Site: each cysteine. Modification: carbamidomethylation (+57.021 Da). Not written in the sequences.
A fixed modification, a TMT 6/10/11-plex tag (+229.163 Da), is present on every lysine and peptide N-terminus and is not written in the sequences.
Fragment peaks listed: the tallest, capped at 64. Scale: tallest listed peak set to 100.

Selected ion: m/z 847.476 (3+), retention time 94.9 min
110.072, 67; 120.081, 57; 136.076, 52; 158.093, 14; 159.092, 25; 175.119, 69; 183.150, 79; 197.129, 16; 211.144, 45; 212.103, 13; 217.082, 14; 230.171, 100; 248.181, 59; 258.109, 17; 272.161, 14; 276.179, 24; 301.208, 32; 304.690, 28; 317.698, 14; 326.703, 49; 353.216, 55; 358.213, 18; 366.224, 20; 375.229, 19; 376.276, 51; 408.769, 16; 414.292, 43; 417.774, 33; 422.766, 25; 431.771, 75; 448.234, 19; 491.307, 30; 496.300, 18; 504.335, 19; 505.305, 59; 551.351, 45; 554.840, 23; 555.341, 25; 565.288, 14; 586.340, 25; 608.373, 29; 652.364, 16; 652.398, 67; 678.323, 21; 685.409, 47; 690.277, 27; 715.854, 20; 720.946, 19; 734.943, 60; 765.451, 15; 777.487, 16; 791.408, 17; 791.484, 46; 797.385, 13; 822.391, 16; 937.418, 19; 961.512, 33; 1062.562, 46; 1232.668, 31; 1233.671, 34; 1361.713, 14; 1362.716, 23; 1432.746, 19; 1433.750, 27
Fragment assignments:
  230.171 whole tag
  183.150 int PI-CO
  431.771 b6 2+
  175.119 y1
  652.398 b4
  110.072 H immonium
  505.305 b7 2+
  120.081 F immonium
  326.703 b4 2+
  1062.562 y9
  211.144 int PI
  551.351 b3
  414.292 b2
  1233.671 y11 isotope
  961.512 y8
  301.208 b1
  1232.668 y11
  1433.750 y13 isotope
  422.766 b6-H2O 2+
  555.341 b8 2+ isotope
  276.179 b3 2+
  554.840 b8 2+
  1362.716 y12 isotope
  678.323 y5
  366.224 b5-H2O 2+
  1432.746 y13
  375.229 b5 2+
  448.234 y3
  358.213 int PIF
  496.300 b7-H2O 2+
  791.408 y6
  258.109 int AEG
  272.161 int GIT
  158.093 y1-NH3
  1361.713 y12
  317.698 b4-H2O 2+
Candidates, best first:
1. ALHTPIFVAEGITGLLTECLR | firm, 99%
Elemental formula: C112[13C]4H191N28[15N]O32S
Explained intensity: 62%
Backbone bonds with an ion: 16 of 20
Residues the ladder does not order: G11-I12, G14-L15, T17-E18, C19-L20

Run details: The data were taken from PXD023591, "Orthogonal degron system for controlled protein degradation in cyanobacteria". Sample source (organism): Synechococcus elongatus PCC 7942 = FACHB-805. The study installs and optimizes an orthogonal degron system for inducible, controlled protein degradation in the cyanobacterium Synechococcus elongatus PCC 7942. Proteome-wide effects were assessed by TMT-labelled quantitative proteomics comparing uninduced cultures with cultures induced for 2 h and 4 h, three replicates each, all multiplexed in one run. Cleavage enzyme: trypsin.